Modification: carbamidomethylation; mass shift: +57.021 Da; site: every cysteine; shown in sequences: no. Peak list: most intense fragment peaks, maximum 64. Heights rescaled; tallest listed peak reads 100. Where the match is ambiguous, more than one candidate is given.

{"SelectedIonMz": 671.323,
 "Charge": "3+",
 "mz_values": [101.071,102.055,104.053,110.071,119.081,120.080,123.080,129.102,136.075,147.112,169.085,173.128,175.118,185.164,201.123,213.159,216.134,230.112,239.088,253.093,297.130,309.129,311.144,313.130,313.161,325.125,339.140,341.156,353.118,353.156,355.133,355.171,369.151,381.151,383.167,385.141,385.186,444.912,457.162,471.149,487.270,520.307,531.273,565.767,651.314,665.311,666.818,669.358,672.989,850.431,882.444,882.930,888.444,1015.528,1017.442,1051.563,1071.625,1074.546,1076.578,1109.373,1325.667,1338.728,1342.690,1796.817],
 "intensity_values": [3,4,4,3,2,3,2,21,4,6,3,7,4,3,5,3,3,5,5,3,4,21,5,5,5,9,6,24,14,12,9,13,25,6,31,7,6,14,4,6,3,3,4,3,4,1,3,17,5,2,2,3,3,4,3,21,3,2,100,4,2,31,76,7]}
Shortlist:
1) SKTEEATEGMEEAVSSKAK | tentative, 60%
Measured neutral mass: 2010.947 Da
Assigned peaks: 129.102: y_1-H2O | 1796.817: y_17 | 147.112: y_1 | 201.123: y_2-NH3 | 531.273: y_10-H2O++ | 102.055: imm(E) | 104.053: imm(M) | 520.307: y_5 | 216.134: b_2 | 665.311: precursor-H2O+++

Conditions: Organisms in this study: Homo sapiens and Mus musculus. Sample conditions: method: HCD, Orbitrap MS/MS peak list (MaxQuant). Cleaved with trypsin. Fragments with a clear isotope pattern were recalculated as singly charged ions.